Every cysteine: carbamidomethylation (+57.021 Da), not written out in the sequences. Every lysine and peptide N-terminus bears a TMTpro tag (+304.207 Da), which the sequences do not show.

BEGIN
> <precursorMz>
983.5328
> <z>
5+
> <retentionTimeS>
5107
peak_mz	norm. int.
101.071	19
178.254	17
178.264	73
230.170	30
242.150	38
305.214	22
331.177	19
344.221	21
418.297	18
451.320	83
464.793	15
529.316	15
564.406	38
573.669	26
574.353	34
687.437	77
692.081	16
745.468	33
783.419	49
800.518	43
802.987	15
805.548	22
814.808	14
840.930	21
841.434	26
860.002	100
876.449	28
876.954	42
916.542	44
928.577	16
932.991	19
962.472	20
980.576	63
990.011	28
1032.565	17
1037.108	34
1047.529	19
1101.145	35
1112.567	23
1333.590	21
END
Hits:
  M(+15.99)VSLLQEKNDLQLQVQAEQDNLADAEERCDQLIK - 90%
PTMs: oxidation on M1
Monoisotopic mass: 4912.5732 Da
Bond coverage: 9 of 33
Taxon: Mus musculus
Order not fixed by the main ion series: M1-Q19, A25-D30, Q31-L32
Annotation:
Imm-Q	101.071
tag ion	305.214
y1	451.320
y2	564.406
b3-64	574.353
b4-64	687.437
y10^2+	783.419
b5-64	800.518
y4	805.548
y11^2+	840.930
y11^2+ isotope	841.434
y12^2+	876.449
y12^2+ isotope	876.954
b6-64	928.577
y13^2+	932.991
y14^2+	990.011
y15^2+	1047.529

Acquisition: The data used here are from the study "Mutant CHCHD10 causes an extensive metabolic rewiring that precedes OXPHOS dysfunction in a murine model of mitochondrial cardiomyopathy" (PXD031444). Origin (species): Mus musculus. Sample details: material: heart. Protease: trypsin. The spectra come from Orbitrap Fusion Lumos, and fragmentation was by HCD.